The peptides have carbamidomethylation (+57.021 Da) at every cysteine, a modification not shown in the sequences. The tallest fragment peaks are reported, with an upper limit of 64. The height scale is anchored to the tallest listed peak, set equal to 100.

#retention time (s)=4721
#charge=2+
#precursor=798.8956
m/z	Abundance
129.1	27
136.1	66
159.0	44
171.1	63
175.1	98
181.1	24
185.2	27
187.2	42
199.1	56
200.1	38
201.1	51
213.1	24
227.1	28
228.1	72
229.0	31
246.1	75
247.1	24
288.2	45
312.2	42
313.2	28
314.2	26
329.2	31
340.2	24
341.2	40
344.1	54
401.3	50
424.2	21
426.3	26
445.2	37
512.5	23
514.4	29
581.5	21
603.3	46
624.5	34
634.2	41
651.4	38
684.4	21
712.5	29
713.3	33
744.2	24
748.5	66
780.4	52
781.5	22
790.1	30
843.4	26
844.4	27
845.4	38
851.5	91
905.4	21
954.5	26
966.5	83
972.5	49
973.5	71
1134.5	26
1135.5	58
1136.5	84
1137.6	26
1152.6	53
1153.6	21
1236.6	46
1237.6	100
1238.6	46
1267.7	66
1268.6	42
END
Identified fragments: y1 +R at 175.1, y2 +L at 288.2, y3 +L at 401.3, y4 +I at 514.4, y5 +H at 651.4, y6 +E at 780.4, y7 +A at 851.5, y7++ at 426.3, y8 +D at 966.5, y9 +W at 1152.6, y10 +D at 1267.7, y12++ +PM at 748.5, b2 +TP at 199.1, b4 +MD at 445.2, y9-H2O at 1134.5, b2-H2O at 181.1, b3-H2O at 312.2, a2 at 171.1, precursor-H2O++ at 790.1, imm W at 159.0, y6 isotope at 781.5, y9 isotope at 1153.6, y10 isotope at 1268.6
Proposed peptide: TPMDWDAEHILLR, almost certain, 99%
Modifications: none | Error: +0.0 ppm | Explained intensity: 41% | Bond coverage: 12 of 12 | Source protein: Trehalase (MSMEG_4535, A0R0W9) | Precursor neutral mass: 1595.777 Da

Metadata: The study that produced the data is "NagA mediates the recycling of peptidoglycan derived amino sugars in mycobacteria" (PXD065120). The specimen is from Mycolicibacterium smegmatis. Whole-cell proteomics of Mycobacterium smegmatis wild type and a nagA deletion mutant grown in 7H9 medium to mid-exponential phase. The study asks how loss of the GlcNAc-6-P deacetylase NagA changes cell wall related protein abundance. Cleaved with trypsin. The instrument used was Orbitrap Fusion. Fragment masses are of low resolution, good to about 0.5 m/z.